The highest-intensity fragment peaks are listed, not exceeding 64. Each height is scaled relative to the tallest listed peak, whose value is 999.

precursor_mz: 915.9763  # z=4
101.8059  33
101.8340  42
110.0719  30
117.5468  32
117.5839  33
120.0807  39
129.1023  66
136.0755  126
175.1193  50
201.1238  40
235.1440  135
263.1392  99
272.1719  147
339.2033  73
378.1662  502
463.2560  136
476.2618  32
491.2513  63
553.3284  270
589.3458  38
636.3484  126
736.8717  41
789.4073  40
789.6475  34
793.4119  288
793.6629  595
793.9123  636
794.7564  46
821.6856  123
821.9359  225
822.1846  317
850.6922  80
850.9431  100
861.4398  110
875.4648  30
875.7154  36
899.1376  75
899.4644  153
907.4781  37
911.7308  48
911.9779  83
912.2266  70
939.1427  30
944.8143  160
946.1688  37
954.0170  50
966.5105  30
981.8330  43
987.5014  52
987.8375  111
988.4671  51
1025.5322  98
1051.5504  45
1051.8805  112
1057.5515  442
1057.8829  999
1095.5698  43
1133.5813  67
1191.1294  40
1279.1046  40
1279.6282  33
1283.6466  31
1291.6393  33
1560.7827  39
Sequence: YVDIPLQHISDNMLDAMQRVTDGNYIRTLLR
Confidence: 90%
Mods: none | Cleavages seen: 10 of 30 | Taxon: Akkermansia muciniphila | Order not shown by the fragments: Y1-V2, P5-L6, S10-D15, A16-D22, G23-L30
Peak annotations:
| m/z | ion |
|---|---|
| 110.0719 | immonium H |
| 136.0755 | immonium Y |
| 175.1193 | y1 |
| 235.1440 | a2 |
| 263.1392 | b2 |
| 339.2033 | int(PLQ) |
| 378.1662 | b3 |
| 463.2560 | a4 |
| 476.2618 | int(PLQH) |
| 491.2513 | b4 |
| 553.3284 | y9^2 |
| 589.3458 | int(PLQHI) |
| 636.3484 | y16^3 |
| 821.6856 | y28^4 |
| 821.9359 | y28^4 isotope |
| 822.1846 | y28^4 2nd isotope |
| 861.4398 | y22^3 |
| 944.8143 | y24^3 |
| 954.0170 | y16^2 |
| 966.5105 | b8 |
| 987.5014 | y25^3 |
| 987.8375 | y25^3 isotope |
| 1057.5515 | y27^3 |
| 1057.8829 | y27^3 isotope |
| 1291.6393 | y22^2 |

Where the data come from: Source species: Akkermansia muciniphila ATCC BAA-835. Proteolysis: trypsin. Instrument: Orbitrap Exploris 480; fragmentation: HCD.